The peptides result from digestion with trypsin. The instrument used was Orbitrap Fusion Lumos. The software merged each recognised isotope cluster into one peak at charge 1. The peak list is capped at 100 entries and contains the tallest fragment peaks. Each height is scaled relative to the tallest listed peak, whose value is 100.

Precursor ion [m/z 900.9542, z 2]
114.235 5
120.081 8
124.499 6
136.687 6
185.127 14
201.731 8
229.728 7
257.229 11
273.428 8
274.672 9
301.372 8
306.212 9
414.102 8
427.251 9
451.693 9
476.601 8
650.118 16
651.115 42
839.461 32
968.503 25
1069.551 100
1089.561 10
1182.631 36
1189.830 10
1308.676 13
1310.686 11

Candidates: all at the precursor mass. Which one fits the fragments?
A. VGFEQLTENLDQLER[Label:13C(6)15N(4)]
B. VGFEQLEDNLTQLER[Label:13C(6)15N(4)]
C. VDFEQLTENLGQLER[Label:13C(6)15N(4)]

VDFEQLTENLGQLER[Label:13C(6)15N(4)], choice C.

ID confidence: secure, 99%
Peak labels:
| m/z | ion |
|---|---|
| 120.081 | imm(F) |
| 185.127 | y1 |
| 427.251 | y3 |
| 839.461 | y7 |
| 968.503 | y8 |
| 1069.551 | y9 |
| 1182.631 | y10 |
| 1310.686 | y11 |